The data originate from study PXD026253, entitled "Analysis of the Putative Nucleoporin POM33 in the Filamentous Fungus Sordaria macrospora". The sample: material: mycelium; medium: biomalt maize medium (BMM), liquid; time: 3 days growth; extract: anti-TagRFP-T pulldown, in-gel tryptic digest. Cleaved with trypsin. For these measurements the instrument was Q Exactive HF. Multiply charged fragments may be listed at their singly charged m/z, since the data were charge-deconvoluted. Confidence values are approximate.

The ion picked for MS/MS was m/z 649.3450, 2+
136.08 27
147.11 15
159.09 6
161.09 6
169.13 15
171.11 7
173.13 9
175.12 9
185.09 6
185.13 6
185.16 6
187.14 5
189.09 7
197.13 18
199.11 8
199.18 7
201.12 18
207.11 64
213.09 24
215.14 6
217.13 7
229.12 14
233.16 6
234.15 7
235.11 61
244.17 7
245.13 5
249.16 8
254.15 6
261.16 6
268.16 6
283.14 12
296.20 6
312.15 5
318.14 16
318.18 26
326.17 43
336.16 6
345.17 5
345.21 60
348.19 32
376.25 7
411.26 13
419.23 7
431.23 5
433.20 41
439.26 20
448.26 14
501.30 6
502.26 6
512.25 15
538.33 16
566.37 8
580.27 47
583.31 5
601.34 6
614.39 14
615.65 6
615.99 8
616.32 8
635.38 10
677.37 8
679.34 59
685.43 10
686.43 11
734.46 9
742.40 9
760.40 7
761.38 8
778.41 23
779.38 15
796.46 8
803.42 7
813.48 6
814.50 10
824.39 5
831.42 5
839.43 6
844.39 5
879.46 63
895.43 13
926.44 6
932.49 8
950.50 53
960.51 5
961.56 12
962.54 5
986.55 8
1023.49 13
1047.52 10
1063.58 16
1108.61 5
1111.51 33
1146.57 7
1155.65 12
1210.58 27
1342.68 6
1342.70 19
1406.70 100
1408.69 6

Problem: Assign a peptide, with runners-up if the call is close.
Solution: SFLATVVFN[Deamidated]GGGK, 0.99

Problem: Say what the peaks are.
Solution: y1+ at 147.11, a2+ at 207.11, b2+ at 235.11, y3+ at 261.16, y4+ at 318.18, b3+ at 348.19, b4+ at 419.23, y9-H2O++ at 431.23, y5+ at 433.20, b5-H2O+ at 502.26, y6+ at 580.27, b6-H2O+ at 601.34, y7+ at 679.34, y8-NH3+ at 761.38, y8+ at 778.41, y9+ at 879.46, y10-H2O+ at 932.49, y10+ at 950.50, y11+ at 1063.58

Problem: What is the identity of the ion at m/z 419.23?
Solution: The annotation at m/z 419.23 is b4+, which stands for the first 4 residues (SFLA), charge 1+.

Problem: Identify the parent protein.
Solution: Amidase domain-containing protein (SMACR_08859, A0A8S8ZGT9), residues 111 to 123.

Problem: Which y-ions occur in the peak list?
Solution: y1, y3, y4, y5, y6, y7, y8, y9, y10 and y11.

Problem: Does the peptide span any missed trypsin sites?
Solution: It has none.